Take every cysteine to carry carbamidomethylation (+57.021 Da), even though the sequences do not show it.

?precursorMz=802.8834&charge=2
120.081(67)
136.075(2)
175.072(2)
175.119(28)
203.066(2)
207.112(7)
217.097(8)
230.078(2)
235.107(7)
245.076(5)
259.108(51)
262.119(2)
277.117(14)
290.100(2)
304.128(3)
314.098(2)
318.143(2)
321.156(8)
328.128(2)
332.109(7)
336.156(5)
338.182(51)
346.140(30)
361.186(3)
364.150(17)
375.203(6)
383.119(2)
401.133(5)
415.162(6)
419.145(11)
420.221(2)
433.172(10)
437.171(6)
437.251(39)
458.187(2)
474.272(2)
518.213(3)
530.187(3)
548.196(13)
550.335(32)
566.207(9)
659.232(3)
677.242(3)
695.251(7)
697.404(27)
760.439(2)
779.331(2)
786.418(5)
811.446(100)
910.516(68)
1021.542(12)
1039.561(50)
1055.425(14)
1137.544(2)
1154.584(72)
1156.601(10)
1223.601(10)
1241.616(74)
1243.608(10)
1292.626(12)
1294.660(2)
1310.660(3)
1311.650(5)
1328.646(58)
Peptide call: (+42.01)-SFSSDEVNFLVYR
Probability correct: 99%
Modified residues: acetylation on the N-terminus
Chemical formula: C73H105N17O24
Matched intensity: 90%
Neutral mass: 1603.752 Da
Residues whose order the peaks leave open: S1-F2
Assignments: 120.08 -> immonium F, 136.08 -> immonium Y, 175.07 -> int. SS, 175.12 -> y1, 203.07 -> int. SD, 207.11 -> int. FS-CO, 217.10 -> int. FS-H2O, 235.11 -> int. FS, 245.08 -> int. DE, 259.11 -> b2-H2O, 262.12 -> int. NF, 277.12 -> b2, 290.10 -> int. SSD, 314.10 -> int. SDE-H2O, 321.16 -> y2-NH3, 332.11 -> int. SDE, 336.16 -> a3, 338.18 -> y2, 346.14 -> b3-H2O, 361.19 -> int. VNF, 364.15 -> b3, 375.20 -> int. NFL, 420.22 -> y3-NH3, 433.17 -> b4-H2O, 437.25 -> y3, 458.19 -> int. DEVN, 474.27 -> int. VNFL, 548.20 -> b5-H2O, 550.34 -> y4, 566.21 -> b5, 677.24 -> b6-H2O, 695.25 -> b6, 697.40 -> y5, 811.45 -> y6, 910.52 -> y7, 1021.54 -> y8-H2O, 1039.56 -> y8, 1055.43 -> b9, 1154.58 -> y9, 1223.60 -> y10-H2O, 1241.62 -> y10, 1328.65 -> y11

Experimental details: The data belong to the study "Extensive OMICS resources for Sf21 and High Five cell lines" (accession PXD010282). Organisms in this study: Spodoptera frugiperda and Trichoplusia ni. Conditions of this sample: strain: High Five; material: cells; extract: tryptic peptides, high pH reversed-phase prefractionated; method: MaxQuant Andromeda peak list, HCD FTMS. The peptides come from proteins digested with trypsin. Multiply charged fragments may be listed at their singly charged m/z, since the data were charge-deconvoluted.